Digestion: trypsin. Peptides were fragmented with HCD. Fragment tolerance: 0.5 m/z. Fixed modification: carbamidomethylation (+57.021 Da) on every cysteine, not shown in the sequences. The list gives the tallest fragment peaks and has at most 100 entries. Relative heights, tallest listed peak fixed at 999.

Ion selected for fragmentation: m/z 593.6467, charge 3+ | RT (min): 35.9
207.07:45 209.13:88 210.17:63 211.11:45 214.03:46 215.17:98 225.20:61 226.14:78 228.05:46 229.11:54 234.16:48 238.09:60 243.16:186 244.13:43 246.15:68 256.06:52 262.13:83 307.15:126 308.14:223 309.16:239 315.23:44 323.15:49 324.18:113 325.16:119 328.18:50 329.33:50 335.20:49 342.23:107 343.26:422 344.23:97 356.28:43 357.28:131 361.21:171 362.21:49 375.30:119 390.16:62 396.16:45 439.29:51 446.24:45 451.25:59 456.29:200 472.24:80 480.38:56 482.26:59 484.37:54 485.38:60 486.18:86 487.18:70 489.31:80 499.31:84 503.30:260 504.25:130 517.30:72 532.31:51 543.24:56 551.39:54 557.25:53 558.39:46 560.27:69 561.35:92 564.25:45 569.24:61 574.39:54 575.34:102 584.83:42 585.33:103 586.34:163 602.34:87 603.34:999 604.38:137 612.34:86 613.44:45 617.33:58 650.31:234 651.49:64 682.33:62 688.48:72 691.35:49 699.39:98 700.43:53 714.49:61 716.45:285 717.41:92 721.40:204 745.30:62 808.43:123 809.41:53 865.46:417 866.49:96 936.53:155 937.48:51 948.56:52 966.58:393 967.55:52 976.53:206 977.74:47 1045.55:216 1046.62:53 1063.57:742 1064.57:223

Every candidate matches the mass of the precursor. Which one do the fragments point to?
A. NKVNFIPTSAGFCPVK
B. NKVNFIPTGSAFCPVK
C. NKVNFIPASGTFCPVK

B (NKVNFIPTGSAFCPVK). The counts of b and y ions that match are 15 for A, 18 for B and 15 for C.

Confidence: confident, 99%
Assigned peaks:
ion	m/z
a2	215.17
b2-H2O	225.20
b2-NH3	226.14
b2	243.16
y2	246.15
b3-H2O	324.18
b3	342.23
y3	343.26
y6²⁺	361.21
b4-NH3	439.29
b4	456.29
b9²⁺ or y4-NH3	486.18
y4	503.30
y10²⁺	532.31
a5	575.34
b5-H2O	585.33
b5-NH3	586.34
b5	603.34
b5 13C	604.38
y5	650.31
y5 13C	651.49
b6-NH3	699.39
b6-NH3 13C	700.43
b6	716.45
b6 13C	717.41
y6	721.40
y7	808.43
y7 13C	809.41
y8	865.46
y8 13C	866.49
y9	966.58
y9 13C	967.55
y10-H2O	1045.55
y10-H2O 13C	1046.62
y10	1063.57
y10 13C	1064.57